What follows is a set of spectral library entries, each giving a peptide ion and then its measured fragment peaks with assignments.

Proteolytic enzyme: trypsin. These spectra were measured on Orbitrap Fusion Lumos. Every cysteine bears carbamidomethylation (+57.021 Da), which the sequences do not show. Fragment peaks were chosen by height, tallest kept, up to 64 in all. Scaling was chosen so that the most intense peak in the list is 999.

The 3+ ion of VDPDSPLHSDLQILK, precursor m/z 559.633
101.071, int 51 immonium Q
110.071, int 262 immonium H
120.080, int 51
129.102, int 160 y1-H2O
130.086, int 77 y1-NH3
141.102, int 495
143.118, int 66
147.113, int 184 y1
169.097, int 811
185.092, int 108
187.107, int 266 a2
187.144, int 287 y3++
204.134, int 62
212.103, int 61
213.087, int 132
215.102, int 184 b2
215.139, int 53
234.144, int 110
235.118, int 131
240.134, int 790
260.196, int 142 y2
300.118, int 108 int. PDS
305.181, int 175
325.223, int 281
327.128, int 184
349.171, int 127
353.217, int 395
414.160, int 98
424.229, int 51
442.241, int 137
452.286, int 108
463.212, int 97
521.283, int 234
531.764, int 60
539.293, int 999
542.258, int 68
543.241, int 54
580.344, int 75
647.318, int 53 int. PDSPLH
649.339, int 149
650.322, int 313
667.348, int 145
700.394, int 58
748.413, int 56
766.419, int 592
789.402, int 90
816.481, int 245 y7
879.501, int 362
904.457, int 494
932.527, int 63
950.541, int 758
953.539, int 355 y8
962.463, int 54
979.485, int 97
1021.573, int 499
1090.511, int 469
1100.616, int 92
1117.625, int 451
1163.672, int 89
1163.680, int 204 y10
1250.708, int 345 y11
1365.730, int 317 y12
1444.779, int 154 y13-H2O
1462.787, int 950 y13
Confidence: 0.99

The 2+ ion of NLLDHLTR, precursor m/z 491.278
104.053, int 20
110.071, int 56 immonium H
114.091, int 16
116.070, int 14
129.102, int 60
136.087, int 45
141.102, int 31
155.118, int 71
164.082, int 51
175.119, int 114 y1
183.112, int 127
199.180, int 39
200.139, int 757 a2
201.122, int 20
211.107, int 21 b2-NH3
228.134, int 243 b2
249.170, int 15
251.148, int 21 int. HL
253.093, int 32 int. DH
261.090, int 17
276.165, int 103 y2
282.181, int 17
284.159, int 19
301.128, int 32
338.200, int 16
341.217, int 61 b3
348.167, int 14
366.176, int 64 int. LDH
368.709, int 42 y6-H2O++
389.250, int 130 y3
414.211, int 18
419.223, int 17
479.262, int 21 int. LLDH
482.269, int 16 precursor-H2O++
497.249, int 43
509.286, int 31 y4-NH3
515.259, int 34
526.309, int 740 y4
561.312, int 14
566.292, int 44
580.311, int 14
593.307, int 20 b5
606.299, int 34
623.324, int 51 y5-H2O
624.311, int 30 y5-NH3
641.335, int 671 y5
651.320, int 34
679.376, int 28
704.348, int 83
716.331, int 105
736.410, int 42 y6-H2O
737.391, int 34 y6-NH3
754.419, int 999 y6
764.403, int 294
817.431, int 44
832.469, int 19
849.488, int 21 y7-H2O
867.503, int 168 y7
877.487, int 244
922.507, int 24
929.481, int 25
947.494, int 73
964.520, int 85
981.538, int 166
Confidence: 0.99